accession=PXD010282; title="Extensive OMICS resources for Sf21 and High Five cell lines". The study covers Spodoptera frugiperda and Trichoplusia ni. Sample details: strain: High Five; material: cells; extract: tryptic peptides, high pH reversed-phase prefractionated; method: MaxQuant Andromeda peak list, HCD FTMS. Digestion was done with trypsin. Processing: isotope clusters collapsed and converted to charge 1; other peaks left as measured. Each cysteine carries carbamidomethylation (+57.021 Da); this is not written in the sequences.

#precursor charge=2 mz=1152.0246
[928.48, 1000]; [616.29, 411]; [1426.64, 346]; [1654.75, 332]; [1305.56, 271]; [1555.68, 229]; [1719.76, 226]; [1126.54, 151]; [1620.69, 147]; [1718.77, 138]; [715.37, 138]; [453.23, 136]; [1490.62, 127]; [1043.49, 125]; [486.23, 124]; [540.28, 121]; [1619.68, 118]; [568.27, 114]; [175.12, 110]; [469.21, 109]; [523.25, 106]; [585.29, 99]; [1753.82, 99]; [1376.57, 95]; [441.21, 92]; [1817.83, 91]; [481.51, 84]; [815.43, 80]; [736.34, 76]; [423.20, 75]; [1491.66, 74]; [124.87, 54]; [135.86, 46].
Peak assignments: 175.12 (y1), 453.23 (y3), 616.29 (y4), 715.37 (y5), 928.48 (y7), 1043.49 (y8), 1305.56 (y10), 1376.57 (y11), 1490.62 (y12), 1619.68 (y13), 1718.77 (y14), 1817.83 (y15), 486.23 (b5), 585.29 (b6), 1126.54 (y9-CH4SO), 1426.64 (y12-CH4SO), 1555.68 (y13-CH4SO), 1654.75 (y14-CH4SO), 1753.82 (y15-CH4SO), 469.21 (b5-NH3), 568.27 (b6-NH3), 1620.69 (y13 isotope), 1719.76 (y14 isotope)
Candidates: {"GNSNLVVENADM[+15.9949]N[+0.9840]NVVYMFR": 0.90, "GNSNLVVENADM[+15.9949]NN[+0.9840]VVYMFR": 0.05}
Same sequence; the site is what is uncertain.
Modified residues: oxidation on M12 and deamidation on N13
Chemical formula: C97H151N27O34S2
Calculated mass: 2302.0358 Da
Precursor error: -0.5 ppm
Explained intensity: 85%
Protein: Adenylyl cyclase-associated protein (LOC113502194, A0A7E5WFG4)
Residues: 401-420
Protein's organism: Trichoplusia ni
Observed mass: 2302.035 Da
Order not shown by the fragments: G1-L5, D11-M12, N14-V15, M18-F19